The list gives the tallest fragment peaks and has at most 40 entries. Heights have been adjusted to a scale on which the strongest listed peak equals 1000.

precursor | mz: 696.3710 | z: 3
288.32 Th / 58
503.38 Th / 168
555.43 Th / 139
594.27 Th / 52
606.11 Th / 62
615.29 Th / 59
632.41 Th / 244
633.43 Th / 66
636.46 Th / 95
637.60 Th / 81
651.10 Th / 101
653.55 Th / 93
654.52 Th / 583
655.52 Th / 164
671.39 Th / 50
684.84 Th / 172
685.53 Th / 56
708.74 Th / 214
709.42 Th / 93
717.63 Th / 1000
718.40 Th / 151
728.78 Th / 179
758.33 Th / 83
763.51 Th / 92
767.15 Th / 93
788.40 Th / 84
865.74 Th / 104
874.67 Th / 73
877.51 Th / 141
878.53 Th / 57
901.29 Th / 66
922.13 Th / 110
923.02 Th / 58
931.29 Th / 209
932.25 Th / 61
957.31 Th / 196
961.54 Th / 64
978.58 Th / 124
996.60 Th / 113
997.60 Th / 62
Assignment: ILLSQVPGGMLTNMESQLR
Match confidence: confident
Precursor mass error: -0.1 ppm
Intensity explained: 74%
Residues whose order the peaks leave open: S4-Q5, P7-M10, S16-Q17
Annotated peaks:
- y2, 288.32
- y4, 503.38
- b5, 555.43
- b12(2+), 606.11
- y5, 632.41
- y5 isotope, 633.43
- b6-H2O, 636.46
- b6, 654.52
- b6 isotope, 655.52
- y13(2+), 717.63
- b14(2+), 728.78
- y6, 763.51
- y14(2+), 767.15
- b9 or y16-H2O(2+), 865.74
- y16(2+), 874.67
- y7, 877.51
- y7 isotope, 878.53
- y17-H2O(2+), 922.13
- y17(2+), 931.29
- b18(2+), 957.31
- y8-NH3, 961.54
- y8, 978.58
- b10, 996.60
- b10 isotope, 997.60

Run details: Species listed for the study: Bathymodiolus thermophilus and Bathymodiolus azoricus. Digested with trypsin. The fragment scans are low resolution (about ±0.5 m/z).